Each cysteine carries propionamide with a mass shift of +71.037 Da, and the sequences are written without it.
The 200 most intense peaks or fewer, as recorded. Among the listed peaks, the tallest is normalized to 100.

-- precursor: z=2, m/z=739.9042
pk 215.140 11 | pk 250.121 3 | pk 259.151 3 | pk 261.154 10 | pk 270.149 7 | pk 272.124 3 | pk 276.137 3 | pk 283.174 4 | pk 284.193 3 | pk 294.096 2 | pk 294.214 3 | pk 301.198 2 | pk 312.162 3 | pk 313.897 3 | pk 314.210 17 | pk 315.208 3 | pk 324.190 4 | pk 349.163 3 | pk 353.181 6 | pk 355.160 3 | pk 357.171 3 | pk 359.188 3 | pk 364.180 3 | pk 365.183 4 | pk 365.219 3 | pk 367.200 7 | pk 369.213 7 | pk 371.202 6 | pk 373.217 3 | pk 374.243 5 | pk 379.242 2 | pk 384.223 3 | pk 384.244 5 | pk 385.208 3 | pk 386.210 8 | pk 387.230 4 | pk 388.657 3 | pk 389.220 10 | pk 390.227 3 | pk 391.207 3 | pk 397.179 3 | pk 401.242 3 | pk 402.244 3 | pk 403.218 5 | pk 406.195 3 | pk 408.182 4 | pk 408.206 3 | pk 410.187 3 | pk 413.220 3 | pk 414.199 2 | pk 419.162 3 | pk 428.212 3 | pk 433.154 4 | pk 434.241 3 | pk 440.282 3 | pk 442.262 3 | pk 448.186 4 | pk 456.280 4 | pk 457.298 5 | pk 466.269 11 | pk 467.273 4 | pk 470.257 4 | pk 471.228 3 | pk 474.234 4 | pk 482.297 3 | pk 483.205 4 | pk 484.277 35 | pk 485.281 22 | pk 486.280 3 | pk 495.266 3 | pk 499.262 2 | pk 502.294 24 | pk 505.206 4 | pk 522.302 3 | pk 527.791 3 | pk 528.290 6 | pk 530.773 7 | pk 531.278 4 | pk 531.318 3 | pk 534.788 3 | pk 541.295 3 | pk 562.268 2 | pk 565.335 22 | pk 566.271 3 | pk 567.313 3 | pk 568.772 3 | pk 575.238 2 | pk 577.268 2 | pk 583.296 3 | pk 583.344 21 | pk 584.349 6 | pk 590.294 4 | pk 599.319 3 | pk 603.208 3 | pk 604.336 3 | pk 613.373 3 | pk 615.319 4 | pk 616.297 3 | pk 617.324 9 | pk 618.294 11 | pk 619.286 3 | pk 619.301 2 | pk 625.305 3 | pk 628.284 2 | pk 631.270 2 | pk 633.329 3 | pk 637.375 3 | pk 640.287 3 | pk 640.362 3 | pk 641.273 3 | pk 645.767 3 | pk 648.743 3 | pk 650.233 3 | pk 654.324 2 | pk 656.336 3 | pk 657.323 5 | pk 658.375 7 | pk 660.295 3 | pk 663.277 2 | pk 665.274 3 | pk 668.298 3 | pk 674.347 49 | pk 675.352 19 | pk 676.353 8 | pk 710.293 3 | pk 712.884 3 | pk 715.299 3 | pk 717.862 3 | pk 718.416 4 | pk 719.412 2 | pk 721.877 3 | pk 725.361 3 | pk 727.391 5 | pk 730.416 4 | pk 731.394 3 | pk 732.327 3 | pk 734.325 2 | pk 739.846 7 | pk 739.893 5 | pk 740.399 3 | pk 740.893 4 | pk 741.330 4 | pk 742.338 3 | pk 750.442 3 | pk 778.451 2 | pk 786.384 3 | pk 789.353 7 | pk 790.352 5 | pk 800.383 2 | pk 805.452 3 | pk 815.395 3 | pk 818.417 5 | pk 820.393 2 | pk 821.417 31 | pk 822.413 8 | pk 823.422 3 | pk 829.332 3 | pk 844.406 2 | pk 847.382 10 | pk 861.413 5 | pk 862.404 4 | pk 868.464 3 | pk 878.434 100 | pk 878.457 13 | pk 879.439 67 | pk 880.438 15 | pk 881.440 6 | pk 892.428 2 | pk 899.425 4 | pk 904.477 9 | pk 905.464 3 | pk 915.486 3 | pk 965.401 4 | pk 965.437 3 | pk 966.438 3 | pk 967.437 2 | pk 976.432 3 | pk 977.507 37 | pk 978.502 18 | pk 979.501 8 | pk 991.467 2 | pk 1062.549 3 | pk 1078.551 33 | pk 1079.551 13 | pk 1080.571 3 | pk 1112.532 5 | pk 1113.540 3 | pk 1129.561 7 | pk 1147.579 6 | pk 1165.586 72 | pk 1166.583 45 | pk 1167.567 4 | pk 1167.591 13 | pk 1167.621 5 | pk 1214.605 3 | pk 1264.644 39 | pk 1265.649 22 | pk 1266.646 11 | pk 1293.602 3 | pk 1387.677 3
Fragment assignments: 215.140 b2, 261.154 y2, 314.210 b3, 374.243 y3, 401.242 b4, 414.199 int GDQI, 448.186 int FGDQ, 484.277 b5-H2O, 485.281 b5-H2O isotope, 486.280 b5-H2O 2nd isotope, 502.294 b5, 530.773 y10-H2O++, 531.278 y10-H2O++ isotope, 583.296 y11++, 583.344 b6-H2O, 584.349 b6-H2O isotope, 599.319 y5-H2O, 617.324 y5, 640.362 b7-H2O, 656.336 y6-H2O, 657.323 y6-NH3, 658.375 b7, 674.347 y6, 675.352 y6 isotope, 676.353 y6 2nd isotope, 731.394 prec-NH3++, 739.893 prec++, 740.399 prec++ isotope, 805.452 b8, 821.417 y7, 861.413 y8-NH3, 878.434 y8, 879.439 y8 isotope, 880.438 y8 2nd isotope, 881.440 y8 3rd isotope, 977.507 b10, 978.502 b10 isotope, 979.501 b10 2nd isotope, 1078.551 y10, 1079.551 y10 isotope, 1147.579 y11-H2O, 1165.586 y11, 1166.583 y11 isotope, 1167.591 y11 2nd isotope, 1264.644 y12, 1265.649 y12 isotope, 1266.646 y12 2nd isotope
Putative peptide: TIVSTVGFGDQINK
Confidence: confident, 99%
Runners-up: none
Modified residues: none; Formula: C65H107N17O22; Precursor error: +10.9 ppm; Explained intensity: 59%; Cleavages seen: 11 of 13; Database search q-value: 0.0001; Protein's organism: Homo sapiens; Order taken from the database: T1-I2, N13-K14

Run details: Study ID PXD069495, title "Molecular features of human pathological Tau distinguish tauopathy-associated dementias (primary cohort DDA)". Material from Homo sapiens was analysed. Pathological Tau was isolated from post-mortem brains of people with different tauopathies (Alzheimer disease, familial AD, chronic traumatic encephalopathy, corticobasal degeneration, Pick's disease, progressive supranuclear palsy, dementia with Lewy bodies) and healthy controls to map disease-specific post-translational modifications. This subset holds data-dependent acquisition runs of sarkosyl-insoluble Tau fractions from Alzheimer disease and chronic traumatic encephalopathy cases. Cleavage enzyme: trypsin. Spectrometer: timsTOF Pro.